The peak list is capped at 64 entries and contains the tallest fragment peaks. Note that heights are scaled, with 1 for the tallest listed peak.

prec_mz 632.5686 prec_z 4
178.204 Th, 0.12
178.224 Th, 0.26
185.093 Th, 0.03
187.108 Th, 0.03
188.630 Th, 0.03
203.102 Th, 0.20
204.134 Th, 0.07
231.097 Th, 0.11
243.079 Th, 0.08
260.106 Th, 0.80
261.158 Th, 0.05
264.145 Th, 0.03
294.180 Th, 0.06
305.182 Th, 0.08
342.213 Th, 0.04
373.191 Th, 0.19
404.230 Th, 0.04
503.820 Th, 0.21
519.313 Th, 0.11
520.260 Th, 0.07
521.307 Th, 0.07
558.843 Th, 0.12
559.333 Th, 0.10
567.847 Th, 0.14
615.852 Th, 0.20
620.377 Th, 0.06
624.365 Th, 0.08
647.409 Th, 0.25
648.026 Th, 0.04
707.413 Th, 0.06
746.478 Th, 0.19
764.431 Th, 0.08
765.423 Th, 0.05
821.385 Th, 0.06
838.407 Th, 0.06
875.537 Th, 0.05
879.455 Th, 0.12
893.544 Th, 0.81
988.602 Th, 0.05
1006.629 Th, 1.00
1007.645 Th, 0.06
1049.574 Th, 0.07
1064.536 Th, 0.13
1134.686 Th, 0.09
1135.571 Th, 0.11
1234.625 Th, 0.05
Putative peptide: TENNDHINLK(gg)VAGQDGSVVQFK
Match probability: 90%
Other contenders: none in contention
Mods: a diglycine remnant of ubiquitin on K10
Molecular formula: C107H171N33O38
Theoretical neutral mass: 2526.2463 Da
Precursor mass error: -0.4 ppm
Matched intensity: 16%
Bonds covered: 9 of 21
Order taken from the database: T1-E2, N3-V11, G13-Q14, V19-Q20, F21-K22
Fragment annotation:
203.102	a(2)
231.097	b(2)
261.158	y(4)++
294.180	y(2)
404.230	y(3)-H2O
521.307	y(4)
620.377	y(5)
707.413	y(6)
764.431	y(7)
879.455	y(8)
1064.536	y(10)
1135.571	y(11)
Likely also present: MQIFVKTLTGK [z=2] - y(2) 204.134, b(2) 260.106, y(3) 305.182, b(3) 373.191, y(5) 519.313, b(4) 520.260, y(6) 647.409, y(7) 746.478, y(8) 893.544, y(9) 1006.629, y(10) 1134.686

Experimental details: Origin (species): Homo sapiens. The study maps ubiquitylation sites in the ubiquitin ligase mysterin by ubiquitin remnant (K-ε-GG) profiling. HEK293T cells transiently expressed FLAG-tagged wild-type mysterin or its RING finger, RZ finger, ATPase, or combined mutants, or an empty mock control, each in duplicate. The sample: strain: HEK293T; material: cells; genotype: mysterin wild type overexpression; extract: K-ε-GG ubiquitin remnant peptide enrichment. Digestion protease: trypsin. The spectra come from Orbitrap Fusion Lumos, and fragmentation was by HCD.